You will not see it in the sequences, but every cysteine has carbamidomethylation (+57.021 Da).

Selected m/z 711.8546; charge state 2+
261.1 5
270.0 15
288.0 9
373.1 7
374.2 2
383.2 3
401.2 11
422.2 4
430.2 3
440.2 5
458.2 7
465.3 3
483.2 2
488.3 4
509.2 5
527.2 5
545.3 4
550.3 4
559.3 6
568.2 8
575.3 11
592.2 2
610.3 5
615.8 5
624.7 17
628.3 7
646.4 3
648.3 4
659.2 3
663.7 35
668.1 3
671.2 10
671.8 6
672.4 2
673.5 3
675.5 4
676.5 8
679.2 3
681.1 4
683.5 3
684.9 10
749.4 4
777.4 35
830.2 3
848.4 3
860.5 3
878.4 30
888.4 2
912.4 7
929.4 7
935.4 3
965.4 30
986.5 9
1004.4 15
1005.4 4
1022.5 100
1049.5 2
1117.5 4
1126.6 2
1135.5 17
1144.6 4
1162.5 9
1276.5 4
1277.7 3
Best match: SSLLGSTSDSNLNK
Posterior probability: 99%
Other possibilities: -
Elemental formula: C57H99N17O25
Calculated mass: 1421.6998 Da
Matched intensity: 69%
Backbone bonds with an ion: 11 of 13
Residues whose order the peaks leave open: S8-D9
Interpreted peaks: 261.1 = y2, 374.2 = y3, 488.3 = y4, 575.3 = y5, 777.4 = y7, 878.4 = y8, 965.4 = y9, 483.2 = y9++, 1022.5 = y10, 1135.5 = y11, 568.2 = y11++, 624.7 = y12++, 288.0 = b3, 401.2 = b4, 458.2 = b5, 545.3 = b6, 646.4 = b7, 848.4 = b9, 935.4 = b10, 1049.5 = b11, 1162.5 = b12, 1276.5 = b13, 1004.4 = y10-H2O, 1117.5 = y11-H2O, 270.0 = b3-H2O, 383.2 = b4-H2O, 440.2 = b5-H2O, 527.2 = b6-H2O, 628.3 = b7-H2O, 1144.6 = b12-H2O, 373.1 = a4, 430.2 = a5, 1277.7 = b13 iso1

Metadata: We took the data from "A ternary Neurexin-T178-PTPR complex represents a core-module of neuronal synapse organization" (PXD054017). The study covers Mus musculus and Rattus norvegicus. Conditions of this sample: material: brain membrane fraction; treatment: affinity purification with anti-NRX3; method: Orbitrap Elite, CID top10. Proteins were proteolysed with trypsin. Which fragmentation method? CID. The fragment scans are low resolution (about ±0.5 m/z).